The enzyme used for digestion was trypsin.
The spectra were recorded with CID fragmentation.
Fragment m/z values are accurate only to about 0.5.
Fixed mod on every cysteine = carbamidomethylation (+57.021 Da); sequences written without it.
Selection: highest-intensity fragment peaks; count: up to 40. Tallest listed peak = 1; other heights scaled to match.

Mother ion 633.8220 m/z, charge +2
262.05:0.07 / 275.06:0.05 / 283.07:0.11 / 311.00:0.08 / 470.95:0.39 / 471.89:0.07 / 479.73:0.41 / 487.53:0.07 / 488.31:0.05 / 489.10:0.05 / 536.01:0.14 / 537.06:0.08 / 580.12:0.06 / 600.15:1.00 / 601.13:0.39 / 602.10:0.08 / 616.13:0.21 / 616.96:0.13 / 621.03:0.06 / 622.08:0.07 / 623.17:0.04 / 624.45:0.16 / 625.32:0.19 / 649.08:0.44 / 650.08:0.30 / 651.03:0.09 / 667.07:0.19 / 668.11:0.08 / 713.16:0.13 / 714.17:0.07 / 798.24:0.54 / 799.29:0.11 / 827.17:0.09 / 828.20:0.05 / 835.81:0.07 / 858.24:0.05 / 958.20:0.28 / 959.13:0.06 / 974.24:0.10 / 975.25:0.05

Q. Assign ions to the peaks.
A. 600.15 y5; 649.08 b5-H2O; 601.13 y5 13C; 667.07 b5; 624.45 parent-H2O^2; 536.01 b4-H2O; 713.16 y6; 974.24 y8 or b8-H2O; 827.17 y7; 668.11 b5 13C; 487.53 y8^2; 714.17 y6 13C; 828.20 y7 13C

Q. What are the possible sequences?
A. EYFNLPEVQK (prob. 99%)

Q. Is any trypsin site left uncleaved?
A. No missed sites.

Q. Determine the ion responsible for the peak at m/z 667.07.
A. m/z 667.07: b5, the first 5 residues (EYFNL), charge 1+.

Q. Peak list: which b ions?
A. b5.

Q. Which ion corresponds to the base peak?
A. What appears at m/z 600.15 is y5, namely the last 5 residues (PEVQK), charge 1+.